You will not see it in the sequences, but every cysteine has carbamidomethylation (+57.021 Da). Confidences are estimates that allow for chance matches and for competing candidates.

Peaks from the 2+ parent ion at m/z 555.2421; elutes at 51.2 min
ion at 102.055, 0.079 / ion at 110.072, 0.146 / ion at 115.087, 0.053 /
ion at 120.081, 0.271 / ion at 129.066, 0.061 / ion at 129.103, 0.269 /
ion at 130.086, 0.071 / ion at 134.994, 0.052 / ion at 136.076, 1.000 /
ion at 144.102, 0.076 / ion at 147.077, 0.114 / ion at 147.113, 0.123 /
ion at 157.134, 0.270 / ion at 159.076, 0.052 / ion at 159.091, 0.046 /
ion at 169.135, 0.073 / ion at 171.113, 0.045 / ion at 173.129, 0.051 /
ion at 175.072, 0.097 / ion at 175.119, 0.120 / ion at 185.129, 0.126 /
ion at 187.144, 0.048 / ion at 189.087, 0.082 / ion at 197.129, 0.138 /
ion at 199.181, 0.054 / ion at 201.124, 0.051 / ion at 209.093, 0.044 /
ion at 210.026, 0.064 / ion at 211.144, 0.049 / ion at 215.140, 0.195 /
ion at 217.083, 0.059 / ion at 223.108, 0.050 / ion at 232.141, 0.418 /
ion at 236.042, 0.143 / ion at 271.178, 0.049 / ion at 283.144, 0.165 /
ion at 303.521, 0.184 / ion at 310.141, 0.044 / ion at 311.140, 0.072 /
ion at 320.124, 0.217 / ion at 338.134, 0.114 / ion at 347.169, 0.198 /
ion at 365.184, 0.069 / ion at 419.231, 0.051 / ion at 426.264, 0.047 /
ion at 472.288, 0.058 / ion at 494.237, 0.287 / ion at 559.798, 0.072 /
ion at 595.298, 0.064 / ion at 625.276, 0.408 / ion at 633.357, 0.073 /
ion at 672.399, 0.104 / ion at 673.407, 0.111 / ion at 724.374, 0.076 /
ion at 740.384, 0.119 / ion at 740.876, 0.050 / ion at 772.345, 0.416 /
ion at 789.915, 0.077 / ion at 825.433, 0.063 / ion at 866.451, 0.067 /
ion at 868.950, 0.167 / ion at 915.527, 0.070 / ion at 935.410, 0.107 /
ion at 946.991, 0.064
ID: SSYFMFN[+0.9840]GR
Confidence in the match: secure
PTMs: deamidation on N7
Molecular formula: C50H68N12O15S
Precursor mass error: +4.4 ppm
Share of listed intensity explained: 49%
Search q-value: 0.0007
Measured neutral mass: 1108.470 Da
Order taken from the database: none
Ion assignments:
ion at 102.055, 0.079 = ? / ion at 110.072, 0.146 = ? / ion at 115.087, 0.053 = ? /
ion at 120.081, 0.271 = imm. F / ion at 129.066, 0.061 = ? / ion at 129.103, 0.269 = ? /
ion at 130.086, 0.071 = ? / ion at 134.994, 0.052 = ? / ion at 136.076, 1.000 = imm. Y /
ion at 144.102, 0.076 = ? / ion at 147.077, 0.114 = a2 / ion at 147.113, 0.123 = ? /
ion at 157.134, 0.270 = ? / ion at 159.076, 0.052 = ? / ion at 159.091, 0.046 = ? /
ion at 169.135, 0.073 = ? / ion at 171.113, 0.045 = ? / ion at 173.129, 0.051 = ? /
ion at 175.072, 0.097 = b2 / ion at 175.119, 0.120 = y1 / ion at 185.129, 0.126 = ? /
ion at 187.144, 0.048 = ? / ion at 189.087, 0.082 = ? / ion at 197.129, 0.138 = ? /
ion at 199.181, 0.054 = ? / ion at 201.124, 0.051 = ? / ion at 209.093, 0.044 = ? /
ion at 210.026, 0.064 = ? / ion at 211.144, 0.049 = ? / ion at 215.140, 0.195 = ? /
ion at 217.083, 0.059 = ? / ion at 223.108, 0.050 = ? / ion at 232.141, 0.418 = y2 /
ion at 236.042, 0.143 = ? / ion at 271.178, 0.049 = ? / ion at 283.144, 0.165 = internal YF-CO /
ion at 303.521, 0.184 = ? / ion at 310.141, 0.044 = a3 / ion at 311.140, 0.072 = internal YF /
ion at 320.124, 0.217 = b3-H2O / ion at 338.134, 0.114 = b3 / ion at 347.169, 0.198 = y3 /
ion at 365.184, 0.069 = ? / ion at 419.231, 0.051 = ? / ion at 426.264, 0.047 = ? /
ion at 472.288, 0.058 = ? / ion at 494.237, 0.287 = y4 / ion at 559.798, 0.072 = ? /
ion at 595.298, 0.064 = ? / ion at 625.276, 0.408 = y5 / ion at 633.357, 0.073 = ? /
ion at 672.399, 0.104 = ? / ion at 673.407, 0.111 = ? / ion at 724.374, 0.076 = ? /
ion at 740.384, 0.119 = ? / ion at 740.876, 0.050 = ? / ion at 772.345, 0.416 = y6 /
ion at 789.915, 0.077 = ? / ion at 825.433, 0.063 = ? / ion at 866.451, 0.067 = ? /
ion at 868.950, 0.167 = ? / ion at 915.527, 0.070 = ? / ion at 935.410, 0.107 = y7 /
ion at 946.991, 0.064 = ?

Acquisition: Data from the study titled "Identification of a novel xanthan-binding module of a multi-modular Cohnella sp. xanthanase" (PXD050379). The sample was prepared from Cohnella sp. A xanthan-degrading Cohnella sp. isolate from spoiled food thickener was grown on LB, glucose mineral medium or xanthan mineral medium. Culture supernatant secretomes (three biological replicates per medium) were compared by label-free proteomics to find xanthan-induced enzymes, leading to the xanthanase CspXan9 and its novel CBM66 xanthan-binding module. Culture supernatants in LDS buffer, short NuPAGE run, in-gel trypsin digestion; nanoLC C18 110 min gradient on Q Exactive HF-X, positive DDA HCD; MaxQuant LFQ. Conditions of this sample: strain: 56 VKM B-36720; genome: JAZDQE000000000; material: culture supernatant (secretome); extract: in-gel tryptic digest. The digesting enzyme was trypsin. Ion dissociation was performed by HCD.